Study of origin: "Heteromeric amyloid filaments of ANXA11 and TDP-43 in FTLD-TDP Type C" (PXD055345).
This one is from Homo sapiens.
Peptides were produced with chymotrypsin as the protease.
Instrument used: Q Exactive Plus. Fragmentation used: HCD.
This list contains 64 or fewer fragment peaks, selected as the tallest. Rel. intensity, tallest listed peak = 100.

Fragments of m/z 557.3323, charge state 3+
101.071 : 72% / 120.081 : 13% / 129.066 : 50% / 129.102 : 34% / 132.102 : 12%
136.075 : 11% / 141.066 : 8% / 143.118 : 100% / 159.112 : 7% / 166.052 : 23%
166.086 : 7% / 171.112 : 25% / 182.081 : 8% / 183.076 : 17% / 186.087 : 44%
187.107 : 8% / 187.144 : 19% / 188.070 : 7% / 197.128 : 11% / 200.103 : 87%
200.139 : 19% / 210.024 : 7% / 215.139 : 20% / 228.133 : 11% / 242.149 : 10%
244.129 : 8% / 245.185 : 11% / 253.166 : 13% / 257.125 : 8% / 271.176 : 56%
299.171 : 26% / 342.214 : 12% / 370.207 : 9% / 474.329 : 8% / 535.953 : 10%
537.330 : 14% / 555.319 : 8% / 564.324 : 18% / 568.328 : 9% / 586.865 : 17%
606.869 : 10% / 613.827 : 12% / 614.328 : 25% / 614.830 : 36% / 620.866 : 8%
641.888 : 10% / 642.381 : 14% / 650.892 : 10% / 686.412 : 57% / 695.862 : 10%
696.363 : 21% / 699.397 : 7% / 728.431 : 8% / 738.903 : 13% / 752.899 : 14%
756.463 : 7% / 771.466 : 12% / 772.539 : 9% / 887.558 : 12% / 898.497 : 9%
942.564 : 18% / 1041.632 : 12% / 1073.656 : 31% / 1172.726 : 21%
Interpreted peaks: 132.102 y1 +L, 245.185 y2 +I, 474.329 y4 +KT, 887.558 y8, 1073.656 y10 +SV, 537.330 y10 2+, 1172.726 y11 +V, 586.865 y11 2+, 650.892 y12 2+ +Q, 686.412 y13 2+ +A, 771.466 y15 2+ +GI, 129.066 b2 +GA, 186.087 b3 +G, 299.171 b4 +I, 370.207 b5 +A, 641.888 y12-H2O 2+, 642.381 y12-NH3 2+, 101.071 a2, 271.176 a4, 342.214 a5, 242.149 int(AGI)
Suggested sequence: GAGIAQVSVDKGLKTIL
Probability correct: 0.99
Modifications: none | Chemical formula: C74H132N20O23 | Theoretical neutral mass: 1668.9774 Da | Error: -1.4 ppm | Cleavages seen: 10 of 16 | Source protein: Trifunctional enzyme subunit alpha, mitochondrial (HADHA, P40939) | Organism: Homo sapiens | Termini: one end was not made by the enzyme | Order not shown by the fragments: G1-A2, S8-V9, D10-L13, K14-T15